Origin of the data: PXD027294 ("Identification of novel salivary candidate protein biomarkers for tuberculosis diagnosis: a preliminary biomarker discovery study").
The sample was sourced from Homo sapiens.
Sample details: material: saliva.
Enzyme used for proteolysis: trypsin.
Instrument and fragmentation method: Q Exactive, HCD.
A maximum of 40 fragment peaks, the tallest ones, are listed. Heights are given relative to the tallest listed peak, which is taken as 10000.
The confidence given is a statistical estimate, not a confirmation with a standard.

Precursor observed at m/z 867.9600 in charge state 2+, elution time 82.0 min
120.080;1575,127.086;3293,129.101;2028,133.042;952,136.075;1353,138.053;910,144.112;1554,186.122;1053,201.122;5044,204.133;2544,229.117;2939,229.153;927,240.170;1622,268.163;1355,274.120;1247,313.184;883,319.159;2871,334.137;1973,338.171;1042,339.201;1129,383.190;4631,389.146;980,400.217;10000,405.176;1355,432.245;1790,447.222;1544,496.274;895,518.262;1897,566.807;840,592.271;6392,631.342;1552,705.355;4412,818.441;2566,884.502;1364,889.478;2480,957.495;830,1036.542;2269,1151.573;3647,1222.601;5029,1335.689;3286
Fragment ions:
204.133: y2
319.159: y3
432.245: y4
592.271: y5
705.355: y6
818.441: y7
889.478: y8
1036.542: y9
1151.573: y10
1222.601: y11
1335.689: y12
229.117: b2
400.217: b3
129.101: y1-H2O
186.122: y2-H2O
383.190: b3-NH3
496.274: b4-NH3
201.122: a2
274.120: int LC[+57.0215]
334.137: int ADF
389.146: int C[+57.0215]LD
405.176: int ADFA
447.222: int LADF
120.080: imm. F
133.042: imm. C(cam)
Sequence: DLK[+43.0058]LADFALLC[+57.0215]LDGK
Estimated confidence: 0.90
Molecular formula: C77H127N19O24S
Precursor error: +1.9 ppm
Bonds covered: 12 of 14
Species: Homo sapiens
Residues whose order the peaks leave open: D1-L2, G14-K15